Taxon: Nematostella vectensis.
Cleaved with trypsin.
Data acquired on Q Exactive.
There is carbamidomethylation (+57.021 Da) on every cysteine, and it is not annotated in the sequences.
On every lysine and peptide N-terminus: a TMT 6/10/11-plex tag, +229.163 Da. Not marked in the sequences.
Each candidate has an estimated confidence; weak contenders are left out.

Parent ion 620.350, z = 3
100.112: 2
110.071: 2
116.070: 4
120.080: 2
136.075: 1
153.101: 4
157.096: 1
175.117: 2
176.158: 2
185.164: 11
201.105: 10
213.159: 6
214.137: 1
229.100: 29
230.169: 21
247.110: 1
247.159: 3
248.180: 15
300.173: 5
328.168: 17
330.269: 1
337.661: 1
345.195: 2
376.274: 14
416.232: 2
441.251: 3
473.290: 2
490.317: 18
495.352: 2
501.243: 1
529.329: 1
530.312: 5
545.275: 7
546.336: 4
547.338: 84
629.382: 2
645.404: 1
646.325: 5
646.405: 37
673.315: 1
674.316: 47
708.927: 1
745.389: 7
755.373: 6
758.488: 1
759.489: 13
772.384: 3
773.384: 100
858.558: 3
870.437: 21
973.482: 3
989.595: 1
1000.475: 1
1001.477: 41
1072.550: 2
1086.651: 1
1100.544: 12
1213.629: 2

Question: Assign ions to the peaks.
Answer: {"y1 +K": 376.274, "y2 +N": 490.317, "y3 +G": 547.338, "y4 +V": 646.405, "y5 +L": 759.489, "y6 +V": 858.558, "y7 +M": 989.595, "y8 +P": 1086.651, "b1 +D": 345.195, "b2 +A": 416.232, "b3 +E": 545.275, "b4 +E": 674.316, "b5 +V": 773.384, "b6 +P": 870.437, "b7 +M": 1001.477, "b8 +V": 1100.544, "b9 +L": 1213.629, "y2-NH3": 473.290, "y3-H2O": 529.329, "y3-NH3": 530.312, "y4-NH3": 629.382, "b5-H2O": 755.373, "a4": 646.325, "a5": 745.389, "a7": 973.482, "a8": 1072.550, "internal VG": 157.096, "internal VL-CO": 185.164, "internal PM-CO": 201.105, "internal VL": 213.159, "internal PM": 229.100, "internal VPM": 328.168, "internal PMVL": 441.251, "whole tag": 230.169}

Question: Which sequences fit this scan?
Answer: DAEEVPMVLVGNK
Match confidence: 0.99

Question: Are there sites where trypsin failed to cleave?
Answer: Missed sites: 0.

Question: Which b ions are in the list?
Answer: b1, b2, b3, b4, b5, b6, b7, b8 and b9.

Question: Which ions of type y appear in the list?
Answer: y1, y2, y3, y4, y5, y6, y7 and y8.

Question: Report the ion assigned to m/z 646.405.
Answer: It is y4 at m/z 646.405: the last 4 residues (VGNK), charge 1+.